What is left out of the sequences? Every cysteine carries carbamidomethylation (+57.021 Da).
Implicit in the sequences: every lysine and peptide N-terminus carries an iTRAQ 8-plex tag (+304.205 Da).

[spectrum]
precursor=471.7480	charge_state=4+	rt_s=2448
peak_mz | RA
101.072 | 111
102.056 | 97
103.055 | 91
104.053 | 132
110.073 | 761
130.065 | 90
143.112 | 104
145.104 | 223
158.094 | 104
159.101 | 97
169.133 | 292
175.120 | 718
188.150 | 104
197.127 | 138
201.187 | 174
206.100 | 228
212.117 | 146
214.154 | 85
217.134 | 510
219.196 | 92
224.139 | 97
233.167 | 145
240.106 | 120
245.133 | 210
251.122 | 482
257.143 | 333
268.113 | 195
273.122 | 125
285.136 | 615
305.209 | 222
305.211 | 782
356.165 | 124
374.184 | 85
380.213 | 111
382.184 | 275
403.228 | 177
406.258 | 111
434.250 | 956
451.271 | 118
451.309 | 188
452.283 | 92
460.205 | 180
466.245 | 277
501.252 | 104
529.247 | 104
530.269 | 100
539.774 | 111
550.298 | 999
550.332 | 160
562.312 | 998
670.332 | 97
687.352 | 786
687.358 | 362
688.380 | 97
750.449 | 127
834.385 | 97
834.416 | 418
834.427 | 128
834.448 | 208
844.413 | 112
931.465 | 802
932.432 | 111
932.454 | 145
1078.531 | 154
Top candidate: EQLMFPFHFLDR - secure
Mods: only the fixed ones | Elemental formula: C82[13C]7H130N21[15N]O21S | Theoretical neutral mass: 1882.9707 Da | Share of listed intensity explained: 57% | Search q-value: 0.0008 | Protein: Mitochondrial ribosomal protein S9 (MRPS9, A0ABI7VZL7) | Protein positions: 309-320
Assigned peaks: 104.053 is imm M; 110.073 is imm H; 158.094 is y1-NH3; 175.120 is y1; 217.134 is internal-LM-CO; 245.133 is internal-LM; 273.122 is y2-NH3; 285.136 is internal-FH; 305.211 is tag ion; 382.184 is internal-PFH; 403.228 is y3; 406.258 is a1; 434.250 is b1; 466.245 is y7^2; 539.774 is y8^2; 550.298 is y4; 562.312 is b2; 670.332 is y5-NH3; 687.358 is y5; 834.427 is y6; 931.465 is y7; 1078.531 is y8

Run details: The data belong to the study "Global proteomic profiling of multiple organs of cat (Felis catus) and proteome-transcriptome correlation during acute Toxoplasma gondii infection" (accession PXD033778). Sample species: Felis catus. The sample: time: 7 days post-infection. The sample was digested using trypsin. Instrument of acquisition: TripleTOF 5600.